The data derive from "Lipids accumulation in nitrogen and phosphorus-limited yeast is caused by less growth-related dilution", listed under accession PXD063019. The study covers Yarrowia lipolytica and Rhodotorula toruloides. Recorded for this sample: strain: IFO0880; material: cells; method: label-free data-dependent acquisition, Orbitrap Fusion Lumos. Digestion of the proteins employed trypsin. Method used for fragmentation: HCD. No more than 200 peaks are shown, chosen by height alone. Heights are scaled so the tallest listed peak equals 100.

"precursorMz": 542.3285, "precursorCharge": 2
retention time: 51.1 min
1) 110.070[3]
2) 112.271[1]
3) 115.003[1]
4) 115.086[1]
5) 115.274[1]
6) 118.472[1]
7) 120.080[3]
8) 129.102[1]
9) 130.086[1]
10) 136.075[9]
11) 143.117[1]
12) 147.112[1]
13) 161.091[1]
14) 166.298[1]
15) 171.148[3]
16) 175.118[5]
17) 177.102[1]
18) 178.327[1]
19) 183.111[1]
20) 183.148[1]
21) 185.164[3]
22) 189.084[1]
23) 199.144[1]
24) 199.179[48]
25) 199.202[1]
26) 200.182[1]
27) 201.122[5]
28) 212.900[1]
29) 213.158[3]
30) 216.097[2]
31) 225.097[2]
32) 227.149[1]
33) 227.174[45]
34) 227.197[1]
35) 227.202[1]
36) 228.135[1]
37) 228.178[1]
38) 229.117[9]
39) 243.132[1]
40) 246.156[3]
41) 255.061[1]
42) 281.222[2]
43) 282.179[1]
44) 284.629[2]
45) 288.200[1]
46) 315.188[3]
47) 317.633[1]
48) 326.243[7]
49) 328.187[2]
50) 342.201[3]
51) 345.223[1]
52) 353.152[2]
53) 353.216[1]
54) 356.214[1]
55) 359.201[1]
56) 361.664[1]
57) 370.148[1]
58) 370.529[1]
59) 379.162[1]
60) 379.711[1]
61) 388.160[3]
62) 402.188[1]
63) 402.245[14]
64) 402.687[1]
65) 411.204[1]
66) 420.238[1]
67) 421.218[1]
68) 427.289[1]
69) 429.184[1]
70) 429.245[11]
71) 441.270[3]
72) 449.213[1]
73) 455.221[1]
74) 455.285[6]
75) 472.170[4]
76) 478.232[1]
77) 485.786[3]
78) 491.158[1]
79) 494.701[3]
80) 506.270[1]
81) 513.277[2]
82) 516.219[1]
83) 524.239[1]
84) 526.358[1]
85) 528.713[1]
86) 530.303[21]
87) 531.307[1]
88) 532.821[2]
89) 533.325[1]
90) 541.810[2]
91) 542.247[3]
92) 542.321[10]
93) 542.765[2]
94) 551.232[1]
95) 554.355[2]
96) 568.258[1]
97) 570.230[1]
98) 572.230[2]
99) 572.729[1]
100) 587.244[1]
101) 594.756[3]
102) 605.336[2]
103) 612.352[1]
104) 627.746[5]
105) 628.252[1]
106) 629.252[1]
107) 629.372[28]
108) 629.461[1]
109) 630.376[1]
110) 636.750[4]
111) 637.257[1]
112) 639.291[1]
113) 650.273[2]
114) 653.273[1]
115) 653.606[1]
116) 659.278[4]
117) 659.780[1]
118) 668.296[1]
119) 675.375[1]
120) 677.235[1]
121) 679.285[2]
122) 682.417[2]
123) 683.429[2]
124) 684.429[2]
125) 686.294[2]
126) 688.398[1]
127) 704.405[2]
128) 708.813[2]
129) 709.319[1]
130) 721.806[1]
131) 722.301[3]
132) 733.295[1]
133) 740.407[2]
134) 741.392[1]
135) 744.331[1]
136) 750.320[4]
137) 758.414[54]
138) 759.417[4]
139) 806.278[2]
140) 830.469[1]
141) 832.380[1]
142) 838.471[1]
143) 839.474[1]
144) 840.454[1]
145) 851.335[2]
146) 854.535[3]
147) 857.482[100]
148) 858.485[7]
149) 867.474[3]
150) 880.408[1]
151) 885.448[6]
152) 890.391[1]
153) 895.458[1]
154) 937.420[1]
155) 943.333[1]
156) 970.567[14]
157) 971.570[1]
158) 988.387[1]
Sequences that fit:
1. ILVEVQGVAR, probability 0.99
Chemical formula: C48H86N14O14
Error: -2.2 ppm
Matched intensity: 70%
Cleavages seen: 9 of 9
Observed mass: 1082.642 Da
Residues the ladder does not order: none
Labelled peaks:
y1	175.118
internal-LV-CO	185.164
a2	199.179
a2 13C	200.182
internal-VE-CO	201.122
internal-LV	213.158
b2	227.174
internal-VQ	228.135
internal-VE	229.117
y2	246.156
y6^2	315.188
b3	326.243
internal-VEV	328.187
internal-LVE	342.201
y3	345.223
y7^2	379.711
y4	402.245
y8-H2O^2	420.238
a4	427.289
y8^2	429.245
internal-LVEV	441.270
b4	455.285
y9^2	485.786
y5-NH3	513.277
a5	526.358
y5	530.303
y5 13C	531.307
b5	554.355
y6	629.372
y6 13C	630.376
b6	682.417
y7-H2O	740.407
y7-NH3	741.392
y7	758.414
y7 13C	759.417
y8-H2O	839.474
y8-NH3	840.454
y8	857.482
y8 13C	858.485
y9	970.567
y9 13C	971.570